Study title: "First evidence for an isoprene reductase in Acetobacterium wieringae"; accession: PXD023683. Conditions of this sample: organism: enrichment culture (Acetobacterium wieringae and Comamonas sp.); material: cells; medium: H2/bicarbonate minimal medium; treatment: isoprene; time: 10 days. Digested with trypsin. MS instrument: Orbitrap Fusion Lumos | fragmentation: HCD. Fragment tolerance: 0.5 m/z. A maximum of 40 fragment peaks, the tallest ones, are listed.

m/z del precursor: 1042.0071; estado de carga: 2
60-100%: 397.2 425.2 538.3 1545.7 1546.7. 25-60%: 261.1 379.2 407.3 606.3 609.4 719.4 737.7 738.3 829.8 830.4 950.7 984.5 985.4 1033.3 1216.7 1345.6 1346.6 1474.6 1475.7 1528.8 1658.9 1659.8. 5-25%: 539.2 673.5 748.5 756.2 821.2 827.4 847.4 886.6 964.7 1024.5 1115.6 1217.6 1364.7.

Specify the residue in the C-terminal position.
It is lysine (K).

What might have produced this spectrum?
(pyro)-QLSILAEETMHQLSEENK - 99%

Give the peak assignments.
m/z 261.1: y2
m/z 397.2: a4
m/z 407.3: b4-H2O
m/z 425.2: b4
m/z 538.3: b5
m/z 539.2: b5 isotope
m/z 606.3: y5
m/z 609.4: b6
m/z 673.5: y11++
m/z 719.4: y6
m/z 737.7: y12++
m/z 738.3: b7
m/z 829.8: y14++
m/z 847.4: y7
m/z 886.6: y15++
m/z 984.5: y8
m/z 985.4: y8 isotope
m/z 1033.3: prec-H2O++
m/z 1115.6: y9
m/z 1216.7: y10
m/z 1217.6: y10 isotope
m/z 1345.6: y11
m/z 1346.6: y11 isotope
m/z 1364.7: b12
m/z 1474.6: y12
m/z 1475.7: y12 isotope
m/z 1545.7: y13
m/z 1546.7: y13 isotope
m/z 1658.9: y14
m/z 1659.8: y14 isotope

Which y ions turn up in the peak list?
y2, y5, y6, y7, y8, y9, y10, y11, y12, y13, y14 and y15.

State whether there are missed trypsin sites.
There are none.